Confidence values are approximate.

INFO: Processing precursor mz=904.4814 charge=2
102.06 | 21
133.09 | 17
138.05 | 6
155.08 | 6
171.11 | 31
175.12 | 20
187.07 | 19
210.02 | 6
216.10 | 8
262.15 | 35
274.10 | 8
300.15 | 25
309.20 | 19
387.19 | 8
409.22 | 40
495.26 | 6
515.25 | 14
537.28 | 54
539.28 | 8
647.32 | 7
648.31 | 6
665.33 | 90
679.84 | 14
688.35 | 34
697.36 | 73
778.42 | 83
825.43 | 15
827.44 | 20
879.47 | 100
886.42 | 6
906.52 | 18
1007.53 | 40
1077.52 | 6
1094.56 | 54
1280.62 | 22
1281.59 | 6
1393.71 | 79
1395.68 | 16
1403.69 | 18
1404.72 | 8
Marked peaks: immonium E = 102.06 | internal-LG = 171.11 | y1 = 175.12 | internal-GE = 187.07 | internal-SQ = 216.10 | y2 = 262.15 | internal-GES = 274.10 | internal-LGE = 300.15 | internal-LGES = 387.19 | y3 = 409.22 | y8-H2O++ = 495.26 | y4 = 537.28 | y9-NH3++ = 539.28 | y5-H2O = 647.32 | y5-NH3 = 648.31 | y5 = 665.33 | y12-H2O++ = 688.35 | y12++ = 697.36 | y6 = 778.42 | y7 = 879.47 | y8 = 1007.53 | y9-NH3 = 1077.52 | y9 = 1094.56 | y11 = 1280.62 | y12 = 1393.71
Hits:
1. (+43.01)-RSKLGESQTLQQFSR: 90%
Modified residues: carbamylation on the N-terminus | Theoretical neutral mass: 1806.9337 Da | Share of listed intensity explained: 82% | Cleavages seen: 11 of 14 | Source protein: Spectrin alpha chain, non-erythrocytic 1 (SPTAN1, Q13813) | Taxon: Homo sapiens | Measured neutral mass: 1806.948 Da

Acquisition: Sampled organism(s): Homo sapiens. Conditions of this sample: material: cultured cells; method: SILAC triplex (light, medium, heavy), Q Exactive HCD DDA; mixed cell types: embryonic stem cells, embryonic stem cell-derived MSC, bone marrow-derived MSC; extract: nuclear protein fraction; fraction: 6. Protease: trypsin. Ions fragmented via HCD.